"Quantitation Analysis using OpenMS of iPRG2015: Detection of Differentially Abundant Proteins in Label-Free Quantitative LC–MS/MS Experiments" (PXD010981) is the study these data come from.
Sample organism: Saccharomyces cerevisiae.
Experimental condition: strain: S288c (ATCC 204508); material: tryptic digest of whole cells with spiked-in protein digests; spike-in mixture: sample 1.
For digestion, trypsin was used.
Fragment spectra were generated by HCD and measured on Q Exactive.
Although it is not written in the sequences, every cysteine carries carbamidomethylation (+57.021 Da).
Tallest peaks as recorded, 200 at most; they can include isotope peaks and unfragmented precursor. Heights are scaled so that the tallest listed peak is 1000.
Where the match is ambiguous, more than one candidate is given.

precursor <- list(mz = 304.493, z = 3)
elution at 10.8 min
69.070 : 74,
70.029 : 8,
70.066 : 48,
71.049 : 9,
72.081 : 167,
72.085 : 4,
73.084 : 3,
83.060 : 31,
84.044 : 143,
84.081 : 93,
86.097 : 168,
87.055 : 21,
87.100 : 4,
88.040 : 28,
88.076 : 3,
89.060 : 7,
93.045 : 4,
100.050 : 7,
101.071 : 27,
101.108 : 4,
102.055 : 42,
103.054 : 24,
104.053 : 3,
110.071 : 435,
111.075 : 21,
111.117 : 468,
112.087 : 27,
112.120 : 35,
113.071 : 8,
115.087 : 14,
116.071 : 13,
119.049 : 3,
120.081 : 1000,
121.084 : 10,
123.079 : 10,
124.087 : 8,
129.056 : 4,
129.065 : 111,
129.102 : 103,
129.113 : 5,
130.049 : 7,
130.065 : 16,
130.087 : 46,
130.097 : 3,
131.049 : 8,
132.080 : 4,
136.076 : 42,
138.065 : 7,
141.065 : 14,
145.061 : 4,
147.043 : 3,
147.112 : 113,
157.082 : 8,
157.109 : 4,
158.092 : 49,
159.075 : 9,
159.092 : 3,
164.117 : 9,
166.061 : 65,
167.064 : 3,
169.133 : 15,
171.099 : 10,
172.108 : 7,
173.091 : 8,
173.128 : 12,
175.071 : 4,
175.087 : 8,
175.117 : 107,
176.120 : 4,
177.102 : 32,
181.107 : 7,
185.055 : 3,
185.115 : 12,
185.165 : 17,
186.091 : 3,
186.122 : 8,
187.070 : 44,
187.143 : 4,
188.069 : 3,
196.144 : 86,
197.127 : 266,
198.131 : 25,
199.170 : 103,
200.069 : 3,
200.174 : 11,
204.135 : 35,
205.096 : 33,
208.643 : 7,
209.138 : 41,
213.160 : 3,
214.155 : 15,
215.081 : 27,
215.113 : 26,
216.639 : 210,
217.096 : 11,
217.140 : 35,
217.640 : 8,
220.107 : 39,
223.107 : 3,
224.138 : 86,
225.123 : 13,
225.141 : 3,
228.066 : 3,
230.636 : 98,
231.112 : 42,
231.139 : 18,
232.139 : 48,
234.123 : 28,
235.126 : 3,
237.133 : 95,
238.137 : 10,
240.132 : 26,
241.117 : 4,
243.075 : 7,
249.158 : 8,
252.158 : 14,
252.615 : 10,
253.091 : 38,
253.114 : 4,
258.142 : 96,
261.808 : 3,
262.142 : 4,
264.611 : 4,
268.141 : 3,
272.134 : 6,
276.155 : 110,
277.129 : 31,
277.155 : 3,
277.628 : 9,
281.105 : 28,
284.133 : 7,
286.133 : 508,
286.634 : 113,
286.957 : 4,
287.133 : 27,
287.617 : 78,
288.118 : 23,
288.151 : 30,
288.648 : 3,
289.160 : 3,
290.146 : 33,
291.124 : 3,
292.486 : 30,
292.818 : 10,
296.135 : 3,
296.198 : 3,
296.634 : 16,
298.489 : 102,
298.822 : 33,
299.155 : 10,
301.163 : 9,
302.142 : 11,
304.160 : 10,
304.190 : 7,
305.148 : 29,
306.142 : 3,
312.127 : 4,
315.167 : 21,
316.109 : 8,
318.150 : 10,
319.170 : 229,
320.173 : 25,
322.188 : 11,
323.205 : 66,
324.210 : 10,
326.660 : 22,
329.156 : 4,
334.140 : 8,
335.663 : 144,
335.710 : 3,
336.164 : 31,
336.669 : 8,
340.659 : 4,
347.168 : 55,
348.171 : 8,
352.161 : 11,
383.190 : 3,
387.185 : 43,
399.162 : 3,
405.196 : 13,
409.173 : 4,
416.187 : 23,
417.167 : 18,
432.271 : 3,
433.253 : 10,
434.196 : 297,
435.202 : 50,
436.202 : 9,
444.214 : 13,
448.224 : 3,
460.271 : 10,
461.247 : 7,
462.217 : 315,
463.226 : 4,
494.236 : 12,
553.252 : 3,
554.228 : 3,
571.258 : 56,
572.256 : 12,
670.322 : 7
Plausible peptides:
1) QIVHDSGR (high, 99%)
PTMs: none
Elemental formula: C37H62N14O13
Calculated mass: 910.4621 Da
Bond coverage: 7 of 7
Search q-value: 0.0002
Protein match: Large ribosomal subunit protein uL2B (RPL2B, P0CX46)
Residues: 47-54
Neutral mass: 910.457 Da
Peak labels:
ion	m/z
immonium V	72.081
immonium V isotope	73.084
immonium Q-NH3	84.044
immonium L/I	86.097
immonium L/I isotope	87.100
immonium D	88.040
a1	101.071
immonium H	110.071
immonium H isotope	111.075
immonium R-NH3	112.087
immonium R	129.113
y1-H2O	157.109
y1-NH3	158.092
y1	175.117
y1 isotope	176.120
a2	214.155
y2-NH3	215.113
b2-H2O	224.138
b2-NH3	225.123
b2-H2O isotope	225.141
b4-H2O 2+	230.636
b4-H2O 2+ isotope	231.139
y2	232.139
y7 3+	261.808
y5-H2O 2+	277.129
y5-H2O 2+ isotope	277.628
y5 2+	286.133
y5 2+ isotope	286.634
b5-H2O 2+	288.151
prec-H2O 3+	298.489
prec-H2O 3+ isotope	298.822
prec-H2O 3+ 2nd isotope	299.155
y3-H2O	301.163
y3-NH3	302.142
y3	319.170
y3 isotope	320.173
b3-H2O	323.205
b3-H2O isotope	324.210
y6-H2O 2+	326.660
y6 2+	335.663
y6 2+ isotope	336.164
y6 2+ 2nd isotope	336.669
internal-VHD	352.161
y4-H2O	416.187
y4-NH3	417.167
y4	434.196
y4 isotope	435.202
y4 2nd isotope	436.202
b4-NH3	461.247
y5-NH3	554.228
y5	571.258
y5 isotope	572.256
y6	670.322